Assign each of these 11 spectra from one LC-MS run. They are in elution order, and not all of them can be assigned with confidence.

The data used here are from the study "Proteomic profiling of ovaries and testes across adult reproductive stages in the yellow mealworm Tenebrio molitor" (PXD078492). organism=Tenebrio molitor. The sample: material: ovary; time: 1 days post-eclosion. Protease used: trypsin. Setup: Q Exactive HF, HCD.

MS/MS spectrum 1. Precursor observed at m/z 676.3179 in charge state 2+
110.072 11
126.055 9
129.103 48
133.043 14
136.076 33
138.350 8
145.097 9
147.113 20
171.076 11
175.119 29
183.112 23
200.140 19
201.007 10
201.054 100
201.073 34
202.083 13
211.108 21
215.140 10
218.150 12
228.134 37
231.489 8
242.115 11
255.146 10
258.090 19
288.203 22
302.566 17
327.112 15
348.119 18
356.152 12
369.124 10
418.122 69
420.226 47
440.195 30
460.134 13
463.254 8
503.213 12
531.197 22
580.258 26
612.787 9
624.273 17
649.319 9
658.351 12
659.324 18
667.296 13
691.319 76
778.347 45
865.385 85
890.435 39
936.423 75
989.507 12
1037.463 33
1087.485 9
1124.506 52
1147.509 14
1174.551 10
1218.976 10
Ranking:
* LNSTASSPC[Carbamidomethyl]ASTR: 0.99
Peaks accounted for:
865.385  y8
691.319  y6
936.423  y9
1124.506  y11
778.347  y7
228.134  b2
1037.463  y10
175.119  y1
211.108  b2-NH3
200.140  a2
133.043  C(cam) immonium

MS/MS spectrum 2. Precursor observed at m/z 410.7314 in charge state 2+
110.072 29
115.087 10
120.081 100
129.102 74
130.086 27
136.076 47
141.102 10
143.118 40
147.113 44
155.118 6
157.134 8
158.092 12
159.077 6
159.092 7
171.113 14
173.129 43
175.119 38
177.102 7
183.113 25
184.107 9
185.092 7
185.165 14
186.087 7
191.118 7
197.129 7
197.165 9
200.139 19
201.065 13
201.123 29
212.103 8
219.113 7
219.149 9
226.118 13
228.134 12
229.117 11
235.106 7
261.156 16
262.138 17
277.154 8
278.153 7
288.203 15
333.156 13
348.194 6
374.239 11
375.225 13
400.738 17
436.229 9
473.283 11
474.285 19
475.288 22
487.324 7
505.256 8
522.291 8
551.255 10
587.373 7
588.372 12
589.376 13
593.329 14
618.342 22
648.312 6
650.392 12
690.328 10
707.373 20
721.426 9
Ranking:
* INAFLDK: 0.95
Peaks accounted for:
120.081  F immonium
129.102  y1-H2O
147.113  y1
130.086  y1-NH3
707.373  y6
200.139  a2
262.138  y2
593.329  y5
333.156  internal NAF
375.225  y3
228.134  b2
522.291  y4

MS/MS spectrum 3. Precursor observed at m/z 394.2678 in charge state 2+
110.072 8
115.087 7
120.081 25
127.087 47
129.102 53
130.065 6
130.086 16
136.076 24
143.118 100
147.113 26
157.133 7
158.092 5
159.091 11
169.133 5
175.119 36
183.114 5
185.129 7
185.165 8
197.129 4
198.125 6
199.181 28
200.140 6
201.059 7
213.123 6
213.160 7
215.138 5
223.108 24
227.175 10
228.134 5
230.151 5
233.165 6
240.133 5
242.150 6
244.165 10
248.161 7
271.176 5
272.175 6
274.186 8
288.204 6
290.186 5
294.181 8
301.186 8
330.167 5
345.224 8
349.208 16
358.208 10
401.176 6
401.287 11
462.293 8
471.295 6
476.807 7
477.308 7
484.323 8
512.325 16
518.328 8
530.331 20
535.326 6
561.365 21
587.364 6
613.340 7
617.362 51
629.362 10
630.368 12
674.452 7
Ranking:
* LLVITTK: 0.95
Peaks accounted for:
129.102  y1-H2O
199.181  a2
147.113  y1
561.365  y5
349.208  y3
130.086  y1-NH3
227.175  b2
462.293  y4
248.161  y2
674.452  y6
272.175  y5-H2O++
230.151  y2-H2O

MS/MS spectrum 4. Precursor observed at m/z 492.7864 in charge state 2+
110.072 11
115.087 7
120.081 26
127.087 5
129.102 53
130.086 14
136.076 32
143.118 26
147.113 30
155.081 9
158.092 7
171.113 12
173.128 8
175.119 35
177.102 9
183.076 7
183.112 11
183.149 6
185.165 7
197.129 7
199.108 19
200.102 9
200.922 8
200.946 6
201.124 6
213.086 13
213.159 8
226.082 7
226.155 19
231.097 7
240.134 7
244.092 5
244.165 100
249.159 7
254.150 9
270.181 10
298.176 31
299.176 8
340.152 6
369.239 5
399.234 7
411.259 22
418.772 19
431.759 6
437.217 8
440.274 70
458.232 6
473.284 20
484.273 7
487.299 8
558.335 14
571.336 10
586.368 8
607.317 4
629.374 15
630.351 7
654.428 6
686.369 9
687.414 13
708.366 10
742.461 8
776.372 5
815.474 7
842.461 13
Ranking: none found

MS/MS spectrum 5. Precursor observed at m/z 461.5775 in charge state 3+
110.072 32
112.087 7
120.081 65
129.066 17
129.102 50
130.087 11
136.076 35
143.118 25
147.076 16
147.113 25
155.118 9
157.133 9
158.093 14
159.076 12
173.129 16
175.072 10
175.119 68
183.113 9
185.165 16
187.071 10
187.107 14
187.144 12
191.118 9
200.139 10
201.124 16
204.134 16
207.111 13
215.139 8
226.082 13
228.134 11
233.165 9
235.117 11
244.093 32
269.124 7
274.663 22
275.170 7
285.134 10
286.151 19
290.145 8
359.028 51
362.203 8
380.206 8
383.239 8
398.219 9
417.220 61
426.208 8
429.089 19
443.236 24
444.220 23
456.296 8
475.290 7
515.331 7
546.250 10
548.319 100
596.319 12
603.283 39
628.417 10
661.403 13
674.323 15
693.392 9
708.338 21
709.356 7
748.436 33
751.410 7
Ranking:
* TPHFLLAGEGANR: 0.80
Peaks accounted for:
175.119  y1
120.081  F immonium
417.220  y4
603.283  y6
110.072  H immonium
244.093  internal GEG
674.323  y7
158.093  y1-NH3
226.082  internal GEG-H2O
596.319  b5
398.219  internal HFL
112.087  R-NH3 immonium

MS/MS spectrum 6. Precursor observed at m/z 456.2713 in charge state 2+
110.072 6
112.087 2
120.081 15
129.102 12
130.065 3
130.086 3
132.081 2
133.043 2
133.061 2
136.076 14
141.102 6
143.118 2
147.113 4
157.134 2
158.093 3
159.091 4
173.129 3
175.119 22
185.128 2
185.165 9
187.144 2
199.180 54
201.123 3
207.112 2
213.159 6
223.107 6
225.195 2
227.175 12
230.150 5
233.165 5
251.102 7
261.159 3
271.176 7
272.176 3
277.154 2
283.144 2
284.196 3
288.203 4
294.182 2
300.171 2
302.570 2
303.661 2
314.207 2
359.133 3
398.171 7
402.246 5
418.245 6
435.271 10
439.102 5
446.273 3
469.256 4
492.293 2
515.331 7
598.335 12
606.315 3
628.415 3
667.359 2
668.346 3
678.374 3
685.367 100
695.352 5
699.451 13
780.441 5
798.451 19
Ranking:
* LLSYFIR: 0.95
Peaks accounted for:
685.367  y5
199.180  a2
175.119  y1
798.451  y6
120.081  F immonium
136.076  Y immonium
227.175  b2
598.335  y4
435.271  y3
398.171  internal SYF
251.102  internal SY
271.176  y2-NH3
418.245  y3-NH3
223.107  internal SY-CO
780.441  y6-H2O
233.165  internal FI-CO
288.203  y2
158.093  y1-NH3
261.159  internal FI
201.123  internal LS
668.346  y5-NH3
173.129  internal LS-CO
667.359  y5-H2O
314.207  b3
112.087  R-NH3 immonium
Apparently also in the isolation window: VLAILGLGR/2 at m/z 456.31, with b2 213.159, b3 284.196, y4 402.246, y5 515.331, y6 628.415, y7 699.451

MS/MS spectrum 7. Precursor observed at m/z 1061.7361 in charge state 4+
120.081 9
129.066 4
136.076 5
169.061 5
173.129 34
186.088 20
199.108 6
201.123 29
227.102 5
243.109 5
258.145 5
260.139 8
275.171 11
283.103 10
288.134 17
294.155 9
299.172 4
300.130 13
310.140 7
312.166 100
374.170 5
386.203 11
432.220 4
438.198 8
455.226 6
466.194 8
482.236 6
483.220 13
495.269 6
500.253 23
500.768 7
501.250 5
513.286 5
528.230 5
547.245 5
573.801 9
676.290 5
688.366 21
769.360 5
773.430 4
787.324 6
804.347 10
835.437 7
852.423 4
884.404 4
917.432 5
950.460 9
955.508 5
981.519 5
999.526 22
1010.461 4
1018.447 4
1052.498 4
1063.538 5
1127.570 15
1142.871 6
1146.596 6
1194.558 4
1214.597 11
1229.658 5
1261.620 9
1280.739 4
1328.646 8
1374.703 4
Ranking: unassigned
Some peaks fit a peptide that may have been co-isolated: TWYDDLNSPLIQEDGNNK/2 at m/z 1061.49, with b2 288.134, y4 432.220, y5 547.245, y6 676.290, y7 804.347, y8 917.432, y10 1127.570, y11 1214.597, y12 1328.646

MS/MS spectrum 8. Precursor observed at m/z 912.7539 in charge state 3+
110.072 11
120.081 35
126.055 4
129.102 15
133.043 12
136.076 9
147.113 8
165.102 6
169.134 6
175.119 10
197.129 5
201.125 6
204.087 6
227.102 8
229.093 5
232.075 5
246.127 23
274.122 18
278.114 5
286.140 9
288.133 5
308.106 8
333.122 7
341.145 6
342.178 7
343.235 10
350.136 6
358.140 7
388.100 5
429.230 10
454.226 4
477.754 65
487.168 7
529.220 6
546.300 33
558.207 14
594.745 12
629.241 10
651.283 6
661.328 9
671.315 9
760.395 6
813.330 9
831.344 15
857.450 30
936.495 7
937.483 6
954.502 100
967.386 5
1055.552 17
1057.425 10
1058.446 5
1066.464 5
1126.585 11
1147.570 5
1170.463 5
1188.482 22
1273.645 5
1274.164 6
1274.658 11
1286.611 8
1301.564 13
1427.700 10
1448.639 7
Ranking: no peptide assigned

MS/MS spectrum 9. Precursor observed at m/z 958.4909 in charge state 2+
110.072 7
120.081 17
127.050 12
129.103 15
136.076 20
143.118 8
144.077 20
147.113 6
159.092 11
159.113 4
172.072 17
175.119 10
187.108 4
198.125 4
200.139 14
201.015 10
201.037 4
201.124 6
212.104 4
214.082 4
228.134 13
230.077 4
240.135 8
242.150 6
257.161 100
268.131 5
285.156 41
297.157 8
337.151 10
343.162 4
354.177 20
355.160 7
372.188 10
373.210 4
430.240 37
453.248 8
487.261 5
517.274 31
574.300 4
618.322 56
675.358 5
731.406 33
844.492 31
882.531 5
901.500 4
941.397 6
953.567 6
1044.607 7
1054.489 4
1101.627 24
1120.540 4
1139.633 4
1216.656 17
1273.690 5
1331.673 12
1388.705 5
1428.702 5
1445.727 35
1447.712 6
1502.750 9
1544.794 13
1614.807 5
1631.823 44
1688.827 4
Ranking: no peptide assigned

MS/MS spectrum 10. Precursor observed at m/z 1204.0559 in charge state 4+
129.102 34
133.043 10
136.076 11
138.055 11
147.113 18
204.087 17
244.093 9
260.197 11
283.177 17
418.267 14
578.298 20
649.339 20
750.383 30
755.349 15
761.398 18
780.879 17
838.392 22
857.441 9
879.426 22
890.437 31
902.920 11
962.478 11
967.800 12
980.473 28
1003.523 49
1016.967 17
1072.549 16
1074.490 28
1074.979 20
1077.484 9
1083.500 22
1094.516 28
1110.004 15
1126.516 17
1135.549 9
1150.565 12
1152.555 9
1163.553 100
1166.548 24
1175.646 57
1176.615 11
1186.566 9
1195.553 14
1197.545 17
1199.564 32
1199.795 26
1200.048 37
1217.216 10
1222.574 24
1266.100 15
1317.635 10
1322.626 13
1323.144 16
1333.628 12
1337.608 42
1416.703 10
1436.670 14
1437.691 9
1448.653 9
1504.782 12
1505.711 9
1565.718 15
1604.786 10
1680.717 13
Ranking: unidentified

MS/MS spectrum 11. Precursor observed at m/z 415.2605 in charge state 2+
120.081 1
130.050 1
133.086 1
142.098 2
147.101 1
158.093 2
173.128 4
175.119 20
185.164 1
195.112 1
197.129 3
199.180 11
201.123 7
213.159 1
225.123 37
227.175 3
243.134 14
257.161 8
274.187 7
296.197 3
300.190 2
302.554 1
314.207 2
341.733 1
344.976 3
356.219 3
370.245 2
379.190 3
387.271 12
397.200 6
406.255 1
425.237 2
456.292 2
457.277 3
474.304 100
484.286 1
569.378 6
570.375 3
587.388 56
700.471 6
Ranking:
* [Acetyl]-SLLSLVR: 0.98
Peaks accounted for:
474.304  y4
587.388  y5
225.123  b2-H2O
175.119  y1
243.134  b2
387.271  y3
199.180  internal LL-CO
257.161  y2-NH3
201.123  internal LS
274.187  y2
569.378  y5-H2O
700.471  y6
173.128  internal LS-CO
227.175  internal LL
296.197  internal LLS-H2O
457.277  y4-NH3
356.219  b3
158.093  y1-NH3
425.237  b4-H2O
314.207  internal LLS
370.245  y3-NH3
456.292  y4-H2O
300.190  internal SLV
130.050  b1
341.733  y6-H2O++
406.255  p-H2O++
185.164  internal LV-CO
213.159  internal LV